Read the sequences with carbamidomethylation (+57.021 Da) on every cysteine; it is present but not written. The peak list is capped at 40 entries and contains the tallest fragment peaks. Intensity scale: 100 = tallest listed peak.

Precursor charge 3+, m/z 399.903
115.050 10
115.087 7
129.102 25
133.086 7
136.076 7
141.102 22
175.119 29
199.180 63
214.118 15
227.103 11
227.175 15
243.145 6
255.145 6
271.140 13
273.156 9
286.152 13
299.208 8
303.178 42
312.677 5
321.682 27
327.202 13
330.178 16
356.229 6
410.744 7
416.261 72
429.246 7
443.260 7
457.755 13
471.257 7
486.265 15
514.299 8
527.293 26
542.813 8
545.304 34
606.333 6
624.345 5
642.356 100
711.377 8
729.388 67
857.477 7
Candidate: ILK[GG]SPEIQR
Estimated confidence: high, 99%
Runners-up: nothing close
Modified residues: a diglycine remnant of ubiquitin on K3
Calculated monoisotopic mass: 1196.6877 Da
Intensity explained: 76%
Protein match: Large ribosomal subunit protein uL4 (RPL4, P36578)
Species: Homo sapiens
Measured neutral mass: 1196.687 Da
Residues whose order the peaks leave open: none
Identified fragments:
mz,ion
642.356,y5
416.261,y3
729.388,y6
199.180,a2
303.178,y2
545.304,y4
175.119,y1
321.682,y5^2
527.293,y4-H2O
330.178,internal K[GG]S
486.265,y7^2
227.175,b2
286.152,y2-NH3
327.202,b5^2
227.103,internal PE
273.156,y4^2
711.377,y6-H2O
542.813,y8^2
443.260,internal LK[GG]S
356.229,internal LK[GG]
312.677,y5-H2O^2
624.345,y5-H2O

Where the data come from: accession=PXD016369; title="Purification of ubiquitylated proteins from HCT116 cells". Biological source: Homo sapiens. Sample details: strain: HCT116; material: cells; health: colon carcinoma; treatment: untreated; dose: 0 M; time: 0 min; extract: di-Gly peptide enrichment of TUBE-captured ubiquitylated proteins. Digestion protease: trypsin. Acquisition was done on Q Exactive.